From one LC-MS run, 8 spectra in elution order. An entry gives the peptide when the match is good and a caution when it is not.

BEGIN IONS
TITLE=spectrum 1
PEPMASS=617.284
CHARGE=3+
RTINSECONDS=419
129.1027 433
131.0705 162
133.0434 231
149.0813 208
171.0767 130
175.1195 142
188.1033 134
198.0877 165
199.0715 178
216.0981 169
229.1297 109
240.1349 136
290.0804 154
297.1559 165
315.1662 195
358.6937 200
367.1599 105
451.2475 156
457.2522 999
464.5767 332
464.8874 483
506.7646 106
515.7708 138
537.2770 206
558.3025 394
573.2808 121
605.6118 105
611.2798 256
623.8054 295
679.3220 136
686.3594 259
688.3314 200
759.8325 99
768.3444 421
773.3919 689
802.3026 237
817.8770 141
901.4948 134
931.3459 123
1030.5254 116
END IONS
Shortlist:
1) QSVC[Carbamidomethyl]ETDEKSQTPGQR | high
Fragment annotation: [(457.2522, "y4+"), (773.3919, "y7+"), (768.3444, "y13++"), (558.3025, "y5+"), (623.8054, "y11++"), (686.3594, "y6+"), (611.2798, "prec-H2O+++"), (802.3026, "b7-H2O+"), (133.0434, "Imm-C(cam)"), (688.3314, "y12++"), (315.1662, "b3+"), (199.0715, "b2-NH3+"), (216.0981, "b2+"), (198.0877, "b2-H2O+"), (297.1559, "b3-H2O+"), (451.2475, "y8++"), (290.0804, "internal C[Carbamidomethyl]E"), (175.1195, "y1+"), (817.8770, "y14++"), (515.7708, "y9++"), (679.3220, "y12-H2O++"), (188.1033, "a2+"), (901.4948, "y8+"), (931.3459, "b8-H2O+"), (573.2808, "y10++"), (1030.5254, "y9+"), (229.1297, "y4++"), (506.7646, "y9-H2O++"), (759.8325, "y13-NH3++")]

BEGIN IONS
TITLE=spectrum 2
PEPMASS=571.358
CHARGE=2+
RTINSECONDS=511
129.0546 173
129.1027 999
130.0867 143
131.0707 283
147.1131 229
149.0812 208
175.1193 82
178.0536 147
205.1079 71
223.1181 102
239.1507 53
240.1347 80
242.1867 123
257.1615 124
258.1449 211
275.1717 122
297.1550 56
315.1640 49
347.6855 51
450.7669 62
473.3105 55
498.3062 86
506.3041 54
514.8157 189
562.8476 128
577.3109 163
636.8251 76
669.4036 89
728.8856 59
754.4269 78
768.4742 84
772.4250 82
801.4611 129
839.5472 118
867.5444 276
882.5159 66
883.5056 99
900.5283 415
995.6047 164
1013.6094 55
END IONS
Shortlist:
1) IKVGRDVVQK | high
Fragment annotation: [(129.1027, "y1-H2O+"), (900.5283, "y8+"), (867.5444, "b8+"), (147.1131, "y1+"), (258.1449, "y2-NH3+"), (514.8157, "y9++"), (995.6047, "b9+"), (130.0867, "y1-NH3+"), (801.4611, "y7+"), (562.8476, "prec-NH3++"), (257.1615, "y2-H2O+"), (242.1867, "b2+"), (275.1717, "y2+"), (839.5472, "a8+"), (883.5056, "y8-NH3+"), (669.4036, "b6+"), (498.3062, "b9++"), (768.4742, "b7+"), (882.5159, "y8-H2O+"), (450.7669, "y8++"), (473.3105, "y4+"), (506.3041, "y9-NH3++")]

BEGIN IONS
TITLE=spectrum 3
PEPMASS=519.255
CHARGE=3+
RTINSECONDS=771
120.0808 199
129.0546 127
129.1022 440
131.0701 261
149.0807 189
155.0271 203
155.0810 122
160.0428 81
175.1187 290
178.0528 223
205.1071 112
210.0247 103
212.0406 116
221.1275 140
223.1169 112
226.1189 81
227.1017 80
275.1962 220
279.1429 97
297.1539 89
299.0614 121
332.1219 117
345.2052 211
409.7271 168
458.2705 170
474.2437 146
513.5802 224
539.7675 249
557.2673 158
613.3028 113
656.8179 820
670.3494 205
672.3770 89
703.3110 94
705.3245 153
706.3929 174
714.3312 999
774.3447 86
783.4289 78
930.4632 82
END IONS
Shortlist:
1) KDSFMEEGSTLRR | high
Fragment annotation: [(714.3312, "y12++"), (656.8179, "y11++"), (175.1187, "y1+"), (539.7675, "y9++"), (513.5802, "prec-NH3+++"), (345.2052, "y6++"), (120.0808, "Imm-F"), (458.2705, "internal STLR"), (409.7271, "y7++"), (705.3245, "y12-H2O++"), (474.2437, "y8++"), (613.3028, "y10++"), (672.3770, "y6-NH3+"), (930.4632, "y8-NH3+"), (226.1189, "b2-H2O+"), (227.1017, "b2-NH3+")]

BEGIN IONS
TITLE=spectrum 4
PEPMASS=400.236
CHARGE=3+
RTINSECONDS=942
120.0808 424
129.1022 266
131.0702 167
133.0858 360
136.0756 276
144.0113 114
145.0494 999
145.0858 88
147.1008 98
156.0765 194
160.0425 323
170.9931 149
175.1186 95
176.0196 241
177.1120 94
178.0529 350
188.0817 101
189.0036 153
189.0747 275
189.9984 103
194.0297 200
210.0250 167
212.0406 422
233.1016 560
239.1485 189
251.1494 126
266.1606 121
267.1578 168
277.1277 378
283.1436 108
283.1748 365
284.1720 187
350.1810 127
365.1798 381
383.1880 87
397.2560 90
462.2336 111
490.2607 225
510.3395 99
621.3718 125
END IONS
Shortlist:
1) GKEFVQLLHK | fairly high
Fragment annotation: [(120.0808, "Imm-F"), (129.1022, "y1-H2O+"), (284.1720, "y2+"), (621.3718, "y5-NH3+"), (266.1606, "y2-H2O+"), (462.2336, "b4+"), (510.3395, "y4+"), (397.2560, "y3+")]

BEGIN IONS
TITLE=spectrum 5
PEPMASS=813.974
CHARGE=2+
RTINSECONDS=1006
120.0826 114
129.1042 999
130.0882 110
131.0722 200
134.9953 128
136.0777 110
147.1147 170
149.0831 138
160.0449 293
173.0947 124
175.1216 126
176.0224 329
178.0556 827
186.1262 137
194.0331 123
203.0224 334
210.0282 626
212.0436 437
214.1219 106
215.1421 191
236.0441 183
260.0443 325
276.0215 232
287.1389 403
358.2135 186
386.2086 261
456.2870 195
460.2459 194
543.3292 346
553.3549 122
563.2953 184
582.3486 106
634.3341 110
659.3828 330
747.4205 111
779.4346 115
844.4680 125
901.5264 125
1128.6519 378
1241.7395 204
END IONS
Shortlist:
1) TANVLGAVNKPLSSAGK | fairly high
Fragment annotation: [(129.1042, "y1-H2O+"), (287.1389, "b3+"), (1128.6519, "y12+"), (659.3828, "y7+"), (386.2086, "b4+"), (1241.7395, "y13+"), (358.2135, "a4+"), (147.1147, "y1+"), (186.1262, "y2-H2O+"), (901.5264, "y9+"), (173.0947, "b2+"), (130.0882, "y1-NH3+")]

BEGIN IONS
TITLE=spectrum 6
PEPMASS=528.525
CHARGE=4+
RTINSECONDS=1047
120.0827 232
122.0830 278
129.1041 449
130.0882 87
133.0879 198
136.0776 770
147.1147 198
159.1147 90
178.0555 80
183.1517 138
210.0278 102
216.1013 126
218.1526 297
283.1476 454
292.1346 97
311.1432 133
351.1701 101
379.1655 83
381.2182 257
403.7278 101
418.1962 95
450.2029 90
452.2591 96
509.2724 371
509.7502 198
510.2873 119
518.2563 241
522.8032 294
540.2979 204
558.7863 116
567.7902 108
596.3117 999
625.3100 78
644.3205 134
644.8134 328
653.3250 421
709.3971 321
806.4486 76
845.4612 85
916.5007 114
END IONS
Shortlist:
1) YFKGDHSISVNGPLSGAYAK | fairly high
Fragment annotation: [(596.3117, "y6+"), (136.0776, "Imm-Y"), (283.1476, "a2+"), (129.1041, "y1-H2O+"), (653.3250, "b12++"), (644.8134, "b12-NH3++"), (709.3971, "y7+"), (218.1526, "y2+"), (381.2182, "y3+"), (518.2563, "b9++"), (120.0827, "Imm-F"), (147.1147, "y1+"), (644.3205, "b12-H2O++"), (311.1432, "b2+"), (216.1013, "internal SGA"), (558.7863, "b10-H2O++"), (567.7902, "b10++"), (403.7278, "y8++"), (292.1346, "internal GAY"), (452.2591, "y4+"), (418.1962, "b7++"), (130.0882, "y1-NH3+"), (845.4612, "y9-H2O+"), (379.1655, "internal SGAY"), (806.4486, "y8+")]

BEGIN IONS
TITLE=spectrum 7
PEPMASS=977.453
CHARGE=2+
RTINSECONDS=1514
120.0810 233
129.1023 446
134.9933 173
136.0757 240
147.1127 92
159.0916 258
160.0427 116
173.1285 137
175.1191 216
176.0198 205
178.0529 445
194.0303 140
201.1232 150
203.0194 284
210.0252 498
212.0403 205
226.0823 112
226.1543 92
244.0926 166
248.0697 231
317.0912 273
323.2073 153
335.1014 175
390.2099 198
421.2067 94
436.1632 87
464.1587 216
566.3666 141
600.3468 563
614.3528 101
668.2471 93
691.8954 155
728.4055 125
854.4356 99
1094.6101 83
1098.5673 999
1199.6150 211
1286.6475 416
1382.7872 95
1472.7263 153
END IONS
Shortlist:
1) SC[Carbamidomethyl]SFWSTPSWQPISQR | high
Fragment annotation: [(1098.5673, "y9+"), (600.3468, "y5+"), (1286.6475, "y11+"), (317.0912, "b3-H2O+"), (159.0916, "Imm-W"), (120.0810, "Imm-F"), (248.0697, "b2+"), (464.1587, "b4-H2O+"), (175.1191, "y1+"), (1199.6150, "y10+"), (390.2099, "y3+"), (335.1014, "b3+"), (1472.7263, "y12+"), (201.1232, "internal IS"), (173.1285, "internal IS-CO"), (728.4055, "y6+"), (668.2471, "b5+")]

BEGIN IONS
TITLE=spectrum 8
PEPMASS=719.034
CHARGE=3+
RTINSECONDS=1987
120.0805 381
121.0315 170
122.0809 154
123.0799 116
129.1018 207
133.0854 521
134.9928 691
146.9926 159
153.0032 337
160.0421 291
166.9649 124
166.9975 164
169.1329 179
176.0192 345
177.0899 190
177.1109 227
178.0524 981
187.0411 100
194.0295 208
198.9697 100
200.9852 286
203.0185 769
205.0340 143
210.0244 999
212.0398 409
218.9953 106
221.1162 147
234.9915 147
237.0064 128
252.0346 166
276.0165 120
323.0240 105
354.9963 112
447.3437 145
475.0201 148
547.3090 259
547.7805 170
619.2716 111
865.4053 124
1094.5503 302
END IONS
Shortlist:
1) TM[Oxidation]EQIVFPVPSIC[Carbamidomethyl]EFLTK | low
Fragment annotation: [(120.0805, "Imm-F"), (1094.5503, "y9+"), (129.1018, "y1-H2O+"), (547.7805, "y9++"), (865.4053, "b7+"), (619.2716, "b5+")]

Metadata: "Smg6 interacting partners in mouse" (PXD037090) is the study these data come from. Sample: Mus musculus. Experimental condition: material: testis lysate; treatment: immunoprecipitation with anti-SMG7. Proteolysis: trypsin. Instrument: LTQ Orbitrap Elite, HCD.